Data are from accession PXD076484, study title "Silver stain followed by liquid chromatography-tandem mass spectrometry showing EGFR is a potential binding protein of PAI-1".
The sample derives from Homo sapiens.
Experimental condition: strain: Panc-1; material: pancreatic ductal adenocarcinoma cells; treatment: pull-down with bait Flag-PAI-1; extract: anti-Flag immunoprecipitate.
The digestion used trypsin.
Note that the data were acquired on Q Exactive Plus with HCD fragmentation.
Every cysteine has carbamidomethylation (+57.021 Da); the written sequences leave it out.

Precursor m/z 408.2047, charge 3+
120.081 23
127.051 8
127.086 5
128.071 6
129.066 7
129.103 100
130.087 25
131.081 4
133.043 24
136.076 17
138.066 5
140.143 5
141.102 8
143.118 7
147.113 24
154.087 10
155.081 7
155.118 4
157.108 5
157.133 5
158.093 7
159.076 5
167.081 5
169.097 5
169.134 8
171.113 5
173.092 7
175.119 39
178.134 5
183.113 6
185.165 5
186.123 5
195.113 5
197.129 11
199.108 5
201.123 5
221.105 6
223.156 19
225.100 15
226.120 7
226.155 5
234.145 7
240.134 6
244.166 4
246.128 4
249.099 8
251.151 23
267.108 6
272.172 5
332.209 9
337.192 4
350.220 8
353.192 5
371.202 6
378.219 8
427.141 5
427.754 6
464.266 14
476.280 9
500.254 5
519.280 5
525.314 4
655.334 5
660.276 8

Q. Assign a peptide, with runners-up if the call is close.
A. HLVNVCEHSK
Estimated confidence: 99%

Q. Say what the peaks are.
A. 129.103 (y1-H2O) | 130.087 (y1-NH3) | 133.043 (imm. C(cam)) | 147.113 (y1) | 223.156 (a2) | 234.145 (y2) | 251.151 (b2) | 332.209 (b3-H2O) | 350.220 (b3) | 353.192 (y3-H2O) | 371.202 (y3) | 427.141 (internal CEH) | 464.266 (b4) | 500.254 (y4) | 660.276 (y5)

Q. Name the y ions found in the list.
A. y1, y2, y3, y4 and y5.

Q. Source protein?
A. Oligophrenin-1 (OPHN1, O60890), residues 506 to 515.

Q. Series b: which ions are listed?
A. b2, b3 and b4.

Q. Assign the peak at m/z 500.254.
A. Ion: y4. m/z: 500.254. Corresponds to the last 4 residues (EHSK), charge 1+.